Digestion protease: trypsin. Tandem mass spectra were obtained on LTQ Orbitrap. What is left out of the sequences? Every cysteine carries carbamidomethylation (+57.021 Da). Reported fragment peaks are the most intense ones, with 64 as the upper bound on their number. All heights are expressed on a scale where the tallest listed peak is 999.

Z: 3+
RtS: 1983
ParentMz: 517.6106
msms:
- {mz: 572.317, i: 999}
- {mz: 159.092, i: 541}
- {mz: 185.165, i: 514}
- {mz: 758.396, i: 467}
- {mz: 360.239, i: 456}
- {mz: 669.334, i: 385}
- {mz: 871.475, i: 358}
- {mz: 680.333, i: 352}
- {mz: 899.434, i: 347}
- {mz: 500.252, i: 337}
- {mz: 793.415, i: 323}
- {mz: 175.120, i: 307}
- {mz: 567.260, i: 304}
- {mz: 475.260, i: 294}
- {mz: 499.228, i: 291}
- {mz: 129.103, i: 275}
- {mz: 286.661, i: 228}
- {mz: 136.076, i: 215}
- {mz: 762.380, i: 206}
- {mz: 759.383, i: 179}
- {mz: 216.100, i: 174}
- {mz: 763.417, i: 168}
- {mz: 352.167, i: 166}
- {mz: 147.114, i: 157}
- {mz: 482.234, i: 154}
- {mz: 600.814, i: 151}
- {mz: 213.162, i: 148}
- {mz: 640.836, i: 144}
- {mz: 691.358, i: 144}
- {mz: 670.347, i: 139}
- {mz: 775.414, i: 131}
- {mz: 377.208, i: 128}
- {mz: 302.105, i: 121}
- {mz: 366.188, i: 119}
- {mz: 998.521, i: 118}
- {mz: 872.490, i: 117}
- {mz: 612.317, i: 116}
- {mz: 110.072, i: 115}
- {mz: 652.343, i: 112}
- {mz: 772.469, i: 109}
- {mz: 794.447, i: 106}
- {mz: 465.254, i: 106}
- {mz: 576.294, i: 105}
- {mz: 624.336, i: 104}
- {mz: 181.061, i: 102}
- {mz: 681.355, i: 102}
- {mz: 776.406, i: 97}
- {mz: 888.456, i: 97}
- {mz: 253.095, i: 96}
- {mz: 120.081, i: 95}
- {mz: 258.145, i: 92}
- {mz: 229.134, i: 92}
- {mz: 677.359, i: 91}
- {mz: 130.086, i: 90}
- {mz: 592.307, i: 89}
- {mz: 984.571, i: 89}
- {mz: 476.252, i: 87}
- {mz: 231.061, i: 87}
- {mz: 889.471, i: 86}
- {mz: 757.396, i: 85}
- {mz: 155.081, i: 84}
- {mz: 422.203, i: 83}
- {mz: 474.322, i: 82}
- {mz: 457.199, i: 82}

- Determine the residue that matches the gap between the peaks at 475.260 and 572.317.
  The interval measures 97.057 and matches proline (P), residue mass 97.053.

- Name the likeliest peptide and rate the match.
  SQVDHIIWPDGKR
How sure: near certain

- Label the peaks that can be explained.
  y5+ at 572.317 | immonium W at 159.092 | y6+ at 758.396 | y3+ at 360.239 | y7+ at 871.475 | b6+ at 680.333 | b7+ at 793.415 | y1+ at 175.120 | b5+ at 567.260 | y4+ at 475.260 | y5++ at 286.661 | b2+ at 216.100 | b7-H2O+ at 775.414 | immonium H at 110.072 | a6+ at 652.343 | b7-NH3+ at 776.406 | int DH at 253.095 | y4-H2O++ at 229.134 | y8+ at 984.571

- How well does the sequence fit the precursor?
  The theoretical value, m/z 517.6073, yields a relative error of +6.3 ppm.

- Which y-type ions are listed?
  y1, y3, y4, y5, y6, y7 and y8.